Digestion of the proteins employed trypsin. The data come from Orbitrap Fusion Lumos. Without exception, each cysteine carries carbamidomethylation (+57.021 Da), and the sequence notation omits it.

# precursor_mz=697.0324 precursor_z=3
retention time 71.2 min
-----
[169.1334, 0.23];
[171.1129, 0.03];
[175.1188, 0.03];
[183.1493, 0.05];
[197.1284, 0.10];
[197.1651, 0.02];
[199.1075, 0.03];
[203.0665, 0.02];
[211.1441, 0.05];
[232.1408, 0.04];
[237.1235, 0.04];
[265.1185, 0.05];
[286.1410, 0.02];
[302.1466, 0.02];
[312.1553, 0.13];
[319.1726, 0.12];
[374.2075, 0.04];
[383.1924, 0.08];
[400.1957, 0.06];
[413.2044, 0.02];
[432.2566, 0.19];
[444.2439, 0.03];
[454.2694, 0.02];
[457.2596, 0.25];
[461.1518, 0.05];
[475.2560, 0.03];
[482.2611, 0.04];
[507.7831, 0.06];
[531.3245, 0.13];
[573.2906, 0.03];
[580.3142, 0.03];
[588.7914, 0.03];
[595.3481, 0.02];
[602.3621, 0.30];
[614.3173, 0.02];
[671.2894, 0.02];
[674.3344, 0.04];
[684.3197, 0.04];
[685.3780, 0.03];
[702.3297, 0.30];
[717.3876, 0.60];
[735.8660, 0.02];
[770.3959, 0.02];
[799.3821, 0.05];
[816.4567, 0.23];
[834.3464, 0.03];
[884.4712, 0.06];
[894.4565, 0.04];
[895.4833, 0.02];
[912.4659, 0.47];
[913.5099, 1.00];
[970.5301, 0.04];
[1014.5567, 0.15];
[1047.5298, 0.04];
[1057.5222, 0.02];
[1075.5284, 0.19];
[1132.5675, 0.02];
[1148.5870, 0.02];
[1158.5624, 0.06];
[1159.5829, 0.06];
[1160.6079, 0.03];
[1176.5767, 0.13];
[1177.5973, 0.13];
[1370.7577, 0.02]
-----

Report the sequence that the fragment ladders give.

At charge 3+, a precursor m/z of 697.0324 gives a neutral mass of 2088.075 Da.

y ions: C-terminus first, starting mass water plus a proton (19.018):
y1 175.1188: +156.1010 = R
y2 232.1408: +57.0220 = G
y3 319.1726: +87.0318 = S
y4 432.2566: +113.0840 = L/I
y5 531.3245: +99.0679 = V
y6 602.3621: +71.0376 = A
y7 717.3876: +115.0255 = D
y8 816.4567: +99.0691 = V
y9 913.5099: +97.0532 = P
y10 1014.5567: +101.0468 = T
What remains between the final y ion and the whole peptide (MH+)? 1074.53 = residues not identified by this step

b ions, from the N-terminus, starting at a proton (1.007):
b(n) 444.2439: +443.2366 = residues not identified by this step
b(n) 573.2906: +129.0467 = E
b(n) 702.3297: +129.0391 = E
b(n) 799.3821: +97.0524 = P
b(n) 912.4659: +113.0838 = L/I
b(n) 1075.5284: +163.0625 = Y
b(n) 1176.5767: +101.0483 = T

These singly charged ions give only part of the sequence: <443.2366>EEPLYTPVDAVLSGR. Leu and Ile weigh the same, so both are written L.

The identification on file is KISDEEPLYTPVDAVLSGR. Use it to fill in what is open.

The gap of 443.2366 is KISD, calculated 443.238.
Its calculated mass is 2088.074 Da, and the precursor gives 2088.075.

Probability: 99%
Explained peaks: 175.1188 [y_1 +R], 232.1408 [y_2 +G], 319.1726 [y_3 +S], 432.2566 [y_4 +L], 531.3245 [y_5 +V], 602.3621 [y_6 +A], 717.3876 [y_7 +D], 816.4567 [y_8 +V], 913.5099 [y_9 +P], 457.2596 [y_9(2+)], 1014.5567 [y_10 +T], 507.7831 [y_10(2+)], 444.2439 [b_4], 573.2906 [b_5 +E], 702.3297 [b_6 +E], 799.3821 [b_7 +P], 400.1957 [b_7(2+)], 912.4659 [b_8 +L], 1075.5284 [b_9 +Y], 1176.5767 [b_10 +T], 588.7914 [b_10(2+)], 302.1466 [y_3-NH3], 580.3142 [y_11-H2O(2+)], 685.3780 [y_13-H2O(2+)], 684.3197 [b_6-H2O], 894.4565 [b_8-H2O], 1057.5222 [b_9-H2O], 1158.5624 [b_10-H2O], 674.3344 [a_6], 884.4712 [a_8], 1047.5298 [a_9], 1148.5870 [a_10], 169.1334 [int(PV-CO)], 171.1129 [int(AV)], 183.1493 [int(PL-CO)], 197.1284 [int(PV)], 199.1075 [int(TP)], 203.0665 [int(SD)], 211.1441 [int(PL)], 237.1235 [int(YT-CO)], 265.1185 [int(YT)], 286.1410 [int(VDA)], 312.1553 [int(PVD)], 374.2075 [int(PLY)], 383.1924 [int(PVDA)], 413.2044 [int(TPVD)], 461.1518 [int(SDEE)], 475.2560 [int(PLYT)], 482.2611 [int(PVDAV)], 595.3481 [int(PVDAVL)]